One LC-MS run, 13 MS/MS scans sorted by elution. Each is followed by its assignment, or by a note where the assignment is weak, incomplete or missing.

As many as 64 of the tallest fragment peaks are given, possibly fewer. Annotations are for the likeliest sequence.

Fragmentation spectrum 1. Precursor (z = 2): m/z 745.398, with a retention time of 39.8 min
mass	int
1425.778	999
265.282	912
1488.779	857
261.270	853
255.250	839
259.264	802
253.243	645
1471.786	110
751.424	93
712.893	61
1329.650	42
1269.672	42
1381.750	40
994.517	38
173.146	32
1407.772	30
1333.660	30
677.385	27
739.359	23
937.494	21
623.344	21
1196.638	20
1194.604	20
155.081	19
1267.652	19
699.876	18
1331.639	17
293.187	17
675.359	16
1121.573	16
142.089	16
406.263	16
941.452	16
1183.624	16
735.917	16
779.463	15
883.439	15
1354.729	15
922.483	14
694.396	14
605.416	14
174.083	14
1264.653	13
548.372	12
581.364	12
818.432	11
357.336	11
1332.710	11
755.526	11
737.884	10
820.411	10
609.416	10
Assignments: y3 +NEK[TMTpro] = 694.40; y4 +G = 751.42; y6 +AD = 937.49; b1 +[TMTpro]-T = 406.26; b4 +M[Oxidation]AD = 739.36; y3-NH3 = 677.39; b4-CH4SO = 675.36
Ranking:
- [TMTpro]-TM[Oxidation]ADGNEK[TMTpro] [90%]
Formula: C49[13C]14H106N12[15N]4O22S
Matched intensity: 3%
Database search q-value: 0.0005

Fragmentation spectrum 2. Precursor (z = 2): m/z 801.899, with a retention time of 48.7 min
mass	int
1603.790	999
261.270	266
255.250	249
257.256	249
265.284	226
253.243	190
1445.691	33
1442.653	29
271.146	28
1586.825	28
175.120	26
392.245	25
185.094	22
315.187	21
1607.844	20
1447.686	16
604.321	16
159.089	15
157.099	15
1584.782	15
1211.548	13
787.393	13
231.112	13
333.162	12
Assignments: y1 +R = 175.12; y11 = 1211.55; b1 +[TMTpro]-S = 392.25; b3 +PD = 604.32
Ranking:
- [TMTpro]-SPDTTSPSYSTR [90%]
Formula: C61[13C]7H108N16[15N]2O26
Matched intensity: 3%
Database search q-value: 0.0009

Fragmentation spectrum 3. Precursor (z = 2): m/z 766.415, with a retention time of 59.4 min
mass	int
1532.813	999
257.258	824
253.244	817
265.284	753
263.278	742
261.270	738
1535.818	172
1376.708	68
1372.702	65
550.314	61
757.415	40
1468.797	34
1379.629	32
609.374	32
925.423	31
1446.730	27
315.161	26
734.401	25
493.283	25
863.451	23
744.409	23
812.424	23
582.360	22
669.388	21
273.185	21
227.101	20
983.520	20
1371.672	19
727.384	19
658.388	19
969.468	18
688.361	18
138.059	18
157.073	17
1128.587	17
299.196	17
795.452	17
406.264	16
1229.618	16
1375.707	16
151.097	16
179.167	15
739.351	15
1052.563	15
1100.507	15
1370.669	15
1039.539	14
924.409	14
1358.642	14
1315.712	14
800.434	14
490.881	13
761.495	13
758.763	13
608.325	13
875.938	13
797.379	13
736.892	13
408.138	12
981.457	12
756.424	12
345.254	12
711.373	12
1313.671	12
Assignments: y2 +MK[TMTpro] = 582.36; y3 +S = 669.39; y4 +S = 756.42; y7 +GPE = 1039.54; b1 +[TMTpro]-T = 406.26; b3 +SG = 550.31; b6 +PES = 863.45; parent-H2O^2 = 757.42
Ranking:
- [TMTpro]-TSGPESSMK[TMTpro] [90%]
Formula: C52[13C]14H112N12[15N]4O22S
Matched intensity: 3%
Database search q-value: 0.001

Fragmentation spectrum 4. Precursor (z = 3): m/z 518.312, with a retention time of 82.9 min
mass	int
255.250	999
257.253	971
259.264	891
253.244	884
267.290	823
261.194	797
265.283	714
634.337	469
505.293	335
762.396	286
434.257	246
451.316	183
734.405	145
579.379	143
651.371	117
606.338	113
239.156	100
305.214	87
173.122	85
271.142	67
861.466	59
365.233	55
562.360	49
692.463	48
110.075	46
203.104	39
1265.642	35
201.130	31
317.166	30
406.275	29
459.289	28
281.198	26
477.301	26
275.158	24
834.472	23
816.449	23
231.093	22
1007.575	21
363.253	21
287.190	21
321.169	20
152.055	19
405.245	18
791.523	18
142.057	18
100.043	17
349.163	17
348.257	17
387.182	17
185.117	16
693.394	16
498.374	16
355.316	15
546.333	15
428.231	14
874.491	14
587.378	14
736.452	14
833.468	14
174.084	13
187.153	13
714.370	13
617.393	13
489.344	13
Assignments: y1 +K[TMTpro] = 451.32; y2 +Q = 579.38; y3 +L = 692.46; b1 +[TMTpro]-E = 434.26; b2 +A = 505.29; b3 +E = 634.34; b4 +Q = 762.40; b5 +V = 861.47; a2 = 477.30; a3 = 606.34; a4 = 734.41; a5 = 833.47; cleaved tag = 305.21
Ranking:
- [TMTpro]-EAEQVLQK[TMTpro] [99%]
Formula: C56[13C]14H119N13[15N]4O21
Matched intensity: 23%
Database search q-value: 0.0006

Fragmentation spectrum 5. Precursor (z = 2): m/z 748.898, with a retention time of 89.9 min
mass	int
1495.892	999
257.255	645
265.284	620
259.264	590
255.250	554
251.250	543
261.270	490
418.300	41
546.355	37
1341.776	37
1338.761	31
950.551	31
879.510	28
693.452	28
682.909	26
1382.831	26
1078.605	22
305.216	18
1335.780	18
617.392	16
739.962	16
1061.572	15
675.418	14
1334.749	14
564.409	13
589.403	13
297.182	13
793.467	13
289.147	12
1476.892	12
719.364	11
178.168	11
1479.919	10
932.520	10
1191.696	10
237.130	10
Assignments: y4 = 793.47; cleaved tag = 305.22
Ranking:
- [Acetyl]-M[Oxidation]QVSSLNEVK[TMTpro] [60%]

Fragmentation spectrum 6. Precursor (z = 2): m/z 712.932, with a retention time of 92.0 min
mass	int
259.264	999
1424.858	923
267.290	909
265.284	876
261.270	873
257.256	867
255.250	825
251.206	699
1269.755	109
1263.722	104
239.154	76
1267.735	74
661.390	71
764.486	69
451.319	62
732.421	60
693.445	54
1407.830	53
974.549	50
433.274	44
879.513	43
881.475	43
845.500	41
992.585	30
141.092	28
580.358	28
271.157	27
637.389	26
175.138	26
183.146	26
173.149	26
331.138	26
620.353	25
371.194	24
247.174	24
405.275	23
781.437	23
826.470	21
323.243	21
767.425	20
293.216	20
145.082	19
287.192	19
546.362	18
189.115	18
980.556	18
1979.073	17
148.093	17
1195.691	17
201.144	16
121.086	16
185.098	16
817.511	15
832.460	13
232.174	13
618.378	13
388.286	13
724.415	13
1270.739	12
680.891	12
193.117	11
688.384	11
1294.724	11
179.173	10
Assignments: y1 +K[TMTpro] = 451.32; y2 +E = 580.36; y3 +L = 693.45; y4 +A = 764.49; y5 +D = 879.51; y6 +L = 992.59; b1 +[TMTpro]-Q = 433.27; b2 +L = 546.36; b3 +D = 661.39; b4 +A = 732.42; b5 +L = 845.50; b6 +E = 974.55; a1 = 405.28; a5 = 817.51; parent = 1424.86
Ranking:
- [TMTpro]-QLDALEK[TMTpro] [85%]
Formula: C51[13C]14H111N11[15N]4O19
Matched intensity: 18%
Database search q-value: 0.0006

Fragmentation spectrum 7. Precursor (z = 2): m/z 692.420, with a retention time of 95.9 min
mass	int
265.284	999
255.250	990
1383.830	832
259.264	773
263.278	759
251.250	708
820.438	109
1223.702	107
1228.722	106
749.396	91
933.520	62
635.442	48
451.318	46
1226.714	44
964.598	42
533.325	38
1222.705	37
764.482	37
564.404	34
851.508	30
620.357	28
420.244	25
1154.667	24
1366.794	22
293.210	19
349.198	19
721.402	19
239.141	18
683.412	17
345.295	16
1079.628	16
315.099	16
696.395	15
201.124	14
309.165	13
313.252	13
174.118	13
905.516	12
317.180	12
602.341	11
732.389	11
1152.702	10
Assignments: y1 +K[TMTpro] = 451.32; y2 +L = 564.40; y3 +A = 635.44; y4 +E = 764.48; y5 +S = 851.51; y6 +L = 964.60; b1 +[TMTpro]-D = 420.24; b2 +L = 533.33; b3 +S = 620.36; b4 +E = 749.40; b5 +A = 820.44; b6 +L = 933.52; b3-H2O = 602.34; a4 = 721.40; parent-H2O^2 = 683.41; parent = 1383.83
Ranking:
- [TMTpro]-DLSEALK[TMTpro] [90%]
Formula: C49[13C]14H108N10[15N]4O19
Matched intensity: 23%
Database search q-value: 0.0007

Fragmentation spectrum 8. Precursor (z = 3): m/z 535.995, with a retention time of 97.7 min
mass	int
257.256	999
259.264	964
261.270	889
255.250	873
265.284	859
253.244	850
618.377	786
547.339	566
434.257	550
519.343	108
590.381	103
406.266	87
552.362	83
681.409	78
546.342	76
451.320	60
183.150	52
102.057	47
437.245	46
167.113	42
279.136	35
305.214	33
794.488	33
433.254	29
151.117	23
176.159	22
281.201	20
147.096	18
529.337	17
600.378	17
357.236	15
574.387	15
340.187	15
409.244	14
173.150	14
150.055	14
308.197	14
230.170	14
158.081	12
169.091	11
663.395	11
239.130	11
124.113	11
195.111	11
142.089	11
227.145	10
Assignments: y1 +K[TMTpro] = 451.32; y2 +T = 552.36; y3 +E = 681.41; y4 +I = 794.49; b1 +[TMTpro]-E = 434.26; b2 +I = 547.34; b3 +A = 618.38; y3-H2O = 663.40; b2-H2O = 529.34; a1 = 406.27; a2 = 519.34; a3 = 590.38; int(PPI) = 308.20; int(PIE) = 340.19; cleaved tag = 305.21
Ranking:
- [TMTpro]-EIAPPIETK[TMTpro] [99%]
Formula: C61[13C]14H126N12[15N]4O21
Matched intensity: 30%
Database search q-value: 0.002

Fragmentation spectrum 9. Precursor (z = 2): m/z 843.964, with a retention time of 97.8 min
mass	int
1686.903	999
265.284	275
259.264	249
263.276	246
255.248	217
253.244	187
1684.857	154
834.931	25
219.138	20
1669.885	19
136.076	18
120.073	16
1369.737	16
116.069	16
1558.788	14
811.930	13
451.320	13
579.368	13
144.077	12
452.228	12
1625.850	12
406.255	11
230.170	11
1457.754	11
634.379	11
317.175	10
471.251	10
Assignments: y1 +K[TMTpro] = 451.32; y2 +Q = 579.37; b1 +[TMTpro]-T = 406.26; b3 +EV = 634.38
Ranking:
- [TMTpro]-TEVMDDLQK[TMTpro] [90%]
Formula: C60[13C]14H125N13[15N]4O24S
Matched intensity: 2%
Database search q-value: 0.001

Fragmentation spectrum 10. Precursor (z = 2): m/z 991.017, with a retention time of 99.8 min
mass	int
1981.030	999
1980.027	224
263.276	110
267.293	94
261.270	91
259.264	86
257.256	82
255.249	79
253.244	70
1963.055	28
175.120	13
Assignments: y1 +R = 175.12; parent = 1981.03
Ranking:
- [TMTpro]-ANGVFSTATLPENAER [60%]

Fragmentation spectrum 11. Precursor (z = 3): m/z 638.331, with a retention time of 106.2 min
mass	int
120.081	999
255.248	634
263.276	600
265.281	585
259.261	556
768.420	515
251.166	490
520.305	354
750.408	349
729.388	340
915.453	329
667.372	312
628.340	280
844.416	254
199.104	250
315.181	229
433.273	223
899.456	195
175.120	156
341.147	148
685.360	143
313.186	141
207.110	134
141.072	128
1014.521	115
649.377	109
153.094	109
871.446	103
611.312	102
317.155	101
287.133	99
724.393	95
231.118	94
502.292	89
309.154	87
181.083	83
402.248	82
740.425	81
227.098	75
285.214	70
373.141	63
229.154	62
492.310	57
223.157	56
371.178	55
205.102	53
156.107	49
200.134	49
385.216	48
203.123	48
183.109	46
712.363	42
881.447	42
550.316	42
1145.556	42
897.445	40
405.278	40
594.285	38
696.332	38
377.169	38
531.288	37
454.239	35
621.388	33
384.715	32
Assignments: y1 +R = 175.12; y3 +NL = 402.25; y4 +E = 531.29; y5 +P = 628.34; y6 +T = 729.39; y7 +D = 844.42; y8 +A = 915.45; y9 +V = 1014.52; y10 +M = 1145.56; b1 +[TMTpro]-Q = 433.27; b2 +S = 520.31; b3 +F = 667.37; b4 +T = 768.42; b5 +M = 899.46; y3-NH3 = 385.22; y5-NH3 = 611.31; y6-NH3 = 712.36; y8-H2O = 897.45; b2-H2O = 502.29; b4-H2O = 750.41; b5-H2O = 881.45; a1 = 405.28; a2 = 492.31; a4 = 740.43; int(MV-CO) = 203.12; int(MV) = 231.12; int(PEN) = 341.15; immonium F = 120.08
Ranking:
- [TMTpro]-QSFTMVADTPENLR [99%]
Formula: C76[13C]7H134N20[15N]2O27S
Matched intensity: 50%
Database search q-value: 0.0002

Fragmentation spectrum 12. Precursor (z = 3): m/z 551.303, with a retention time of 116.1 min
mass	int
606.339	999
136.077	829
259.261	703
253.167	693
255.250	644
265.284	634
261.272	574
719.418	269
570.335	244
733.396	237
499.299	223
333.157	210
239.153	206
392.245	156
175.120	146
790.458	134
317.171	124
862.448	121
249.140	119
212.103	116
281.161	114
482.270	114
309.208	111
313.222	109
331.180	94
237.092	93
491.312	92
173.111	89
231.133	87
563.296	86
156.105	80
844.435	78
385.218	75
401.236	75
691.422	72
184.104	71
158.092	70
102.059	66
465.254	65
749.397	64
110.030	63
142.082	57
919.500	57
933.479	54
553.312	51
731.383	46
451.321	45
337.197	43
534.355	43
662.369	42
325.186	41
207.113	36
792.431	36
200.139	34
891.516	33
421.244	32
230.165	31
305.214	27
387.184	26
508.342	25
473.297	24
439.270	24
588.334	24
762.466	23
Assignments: y1 +R = 175.12; y4 +PNL = 499.30; y5 +A = 570.34; y6 +Y = 733.40; y7 +E = 862.45; y8 +A = 933.48; b1 +[TMTpro]-S = 392.25; b2 +V = 491.31; b3 +D = 606.34; b4 +L = 719.42; b5 +A = 790.46; b6 +E = 919.50; y1-NH3 = 158.09; y3-NH3 = 385.22; y4-NH3 = 482.27; y5-NH3 = 553.31; y7-H2O = 844.44; b2-H2O = 473.30; b3-H2O = 588.33; a5 = 762.47; int(PNL) = 325.19; immonium Y = 136.08; cleaved tag = 305.21
Ranking:
- [TMTpro]-SVDLAEYAPNLR [99%]
Formula: C67[13C]7H119N17[15N]2O23
Matched intensity: 41%
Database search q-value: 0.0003

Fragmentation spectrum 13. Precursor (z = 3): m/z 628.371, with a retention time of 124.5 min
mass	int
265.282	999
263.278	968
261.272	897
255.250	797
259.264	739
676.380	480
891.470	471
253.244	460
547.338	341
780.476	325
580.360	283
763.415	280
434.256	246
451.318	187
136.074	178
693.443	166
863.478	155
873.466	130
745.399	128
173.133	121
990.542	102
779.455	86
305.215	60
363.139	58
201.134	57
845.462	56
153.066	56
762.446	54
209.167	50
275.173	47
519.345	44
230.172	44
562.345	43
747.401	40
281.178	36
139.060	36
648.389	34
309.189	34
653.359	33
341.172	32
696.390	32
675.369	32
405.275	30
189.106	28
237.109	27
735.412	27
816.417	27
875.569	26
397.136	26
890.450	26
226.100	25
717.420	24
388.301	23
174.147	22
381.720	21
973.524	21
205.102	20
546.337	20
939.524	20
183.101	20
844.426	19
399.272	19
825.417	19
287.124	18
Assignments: y1 +K[TMTpro] = 451.32; y2 +E = 580.36; y3 +L = 693.44; y4 +S = 780.48; b1 +[TMTpro]-E = 434.26; b2 +L = 547.34; b3 +E = 676.38; b4 +S = 763.42; b5 +Q = 891.47; b6 +V = 990.54; y2-H2O = 562.35; b4-H2O = 745.40; b5-H2O = 873.47; a2 = 519.35; a3 = 648.39; a5 = 863.48; cleaved tag = 305.22
Ranking:
- [TMTpro]-ELESQVLSLEK[TMTpro] [99%]
Formula: C71[13C]14H145N15[15N]4O27
Matched intensity: 35%
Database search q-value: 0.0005

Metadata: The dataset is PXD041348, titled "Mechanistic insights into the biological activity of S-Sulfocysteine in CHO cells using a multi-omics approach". Species sampled: Cricetulus griseus. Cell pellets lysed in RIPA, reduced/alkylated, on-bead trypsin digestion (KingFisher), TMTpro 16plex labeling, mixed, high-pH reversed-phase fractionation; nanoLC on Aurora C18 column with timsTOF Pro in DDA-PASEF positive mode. The sample: run type: fraction series; strain: CHO-K1 GS; material: cells; extract: tryptic peptides, high pH reversed-phase fraction; fraction: fraction 2. Proteins were proteolysed with trypsin. The spectra were recorded on timsTOF Pro.